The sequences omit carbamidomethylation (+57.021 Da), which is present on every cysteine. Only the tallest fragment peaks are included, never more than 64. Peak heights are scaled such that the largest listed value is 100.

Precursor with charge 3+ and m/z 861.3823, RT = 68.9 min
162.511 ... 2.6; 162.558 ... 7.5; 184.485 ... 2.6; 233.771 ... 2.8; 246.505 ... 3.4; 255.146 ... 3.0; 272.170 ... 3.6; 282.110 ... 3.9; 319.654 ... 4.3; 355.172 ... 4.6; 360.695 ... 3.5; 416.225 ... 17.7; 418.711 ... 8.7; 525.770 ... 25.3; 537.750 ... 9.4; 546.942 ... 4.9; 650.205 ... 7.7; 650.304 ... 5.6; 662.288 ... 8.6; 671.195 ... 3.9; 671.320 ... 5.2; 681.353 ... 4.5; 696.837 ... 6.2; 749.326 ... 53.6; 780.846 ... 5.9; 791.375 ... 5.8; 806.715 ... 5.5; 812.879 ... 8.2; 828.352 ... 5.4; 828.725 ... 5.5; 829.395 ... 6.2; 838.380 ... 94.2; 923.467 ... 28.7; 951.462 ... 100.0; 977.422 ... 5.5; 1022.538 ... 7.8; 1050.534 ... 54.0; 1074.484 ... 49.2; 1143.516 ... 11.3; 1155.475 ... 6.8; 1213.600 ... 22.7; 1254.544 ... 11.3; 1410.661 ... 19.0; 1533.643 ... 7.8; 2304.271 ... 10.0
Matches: {"ARTDHGAEIVYQS[Phospho]PDISMDGSPR": 0.99}
Modifications: phosphorylation on S13
Molecular formula: C104H165N32O41PS
Calculated monoisotopic mass: 2581.1268 Da
Error: -0.7 ppm
Explained intensity: 79%
Measured neutral mass: 2581.125 Da
Residues whose order the peaks leave open: A1-G6, D15-I16, M18-D19, G20-S21, P22-R23
Marked peaks:
- y2-NH3, 255.15
- y2, 272.17
- b6 2+, 319.65
- b7 2+, 355.17
- y4, 416.23
- b10 2+, 525.77
- y10 2+, 537.75
- y6, 662.29
- b12 2+, 671.32
- y7, 749.33
- parent-H3PO4 3+, 828.73
- b8, 838.38
- a9, 923.47
- b9, 951.46
- y9, 977.42
- a10, 1022.54
- b10, 1050.53
- y10, 1074.48
- y11-H3PO4, 1143.52
- b11, 1213.60
- b13-H3PO4, 1410.66

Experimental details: This one is from Carassius carassius. Protease used: trypsin. Analysis was carried out on Q Exactive.